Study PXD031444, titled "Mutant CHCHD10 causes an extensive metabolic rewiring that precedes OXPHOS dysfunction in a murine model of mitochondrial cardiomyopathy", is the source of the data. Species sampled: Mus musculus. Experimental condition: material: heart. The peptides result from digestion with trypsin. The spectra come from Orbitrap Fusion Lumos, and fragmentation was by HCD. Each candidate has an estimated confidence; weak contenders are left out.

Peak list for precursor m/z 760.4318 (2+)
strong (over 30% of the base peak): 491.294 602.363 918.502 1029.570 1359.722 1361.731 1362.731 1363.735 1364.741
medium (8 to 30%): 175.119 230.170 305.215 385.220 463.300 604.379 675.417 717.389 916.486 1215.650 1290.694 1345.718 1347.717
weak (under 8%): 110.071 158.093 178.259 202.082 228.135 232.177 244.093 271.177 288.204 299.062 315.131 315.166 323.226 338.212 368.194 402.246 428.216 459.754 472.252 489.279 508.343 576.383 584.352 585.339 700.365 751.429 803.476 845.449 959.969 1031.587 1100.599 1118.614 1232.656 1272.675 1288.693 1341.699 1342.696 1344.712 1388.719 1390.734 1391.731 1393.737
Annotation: 602.36 (y5); 491.29 (b1); 918.50 (b5); 1029.57 (y9); 916.49 (y8); 604.38 (b2); 175.12 (y1); 463.30 (a1); 675.42 (b3); 305.22 (intact tag); 717.39 (y6); 385.22 (y3-NH3); 845.45 (y7); 803.48 (b4); 489.28 (y4); 288.20 (y2); 315.13 (int. AQD); 1031.59 (b6); 751.43 (p-H2O++); 271.18 (y2-NH3); 1232.66 (b8); 158.09 (y1-NH3); 402.25 (y3); 700.37 (y6-NH3); 244.09 (int. QD); 576.38 (a2); 315.17 (int. LSN); 585.34 (y5-NH3); 584.35 (y5-H2O); 1118.61 (b7); 472.25 (y4-NH3); 428.22 (int. IAQD); 202.08 (int. SN); 1100.60 (b7-H2O); 228.14 (int. NL)
ID: [+304.2071]-WIAQDLSNLR [0.99]
Modified residues: a TMTpro tag on the N-terminus; Molecular formula: C62[13C]7H111N17[15N]2O19; Precursor error: +0.7 ppm; Share of listed intensity explained: 54%; Bond coverage: 9 of 9; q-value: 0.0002; Protein's organism: Mus musculus; Precursor neutral mass: 1518.849 Da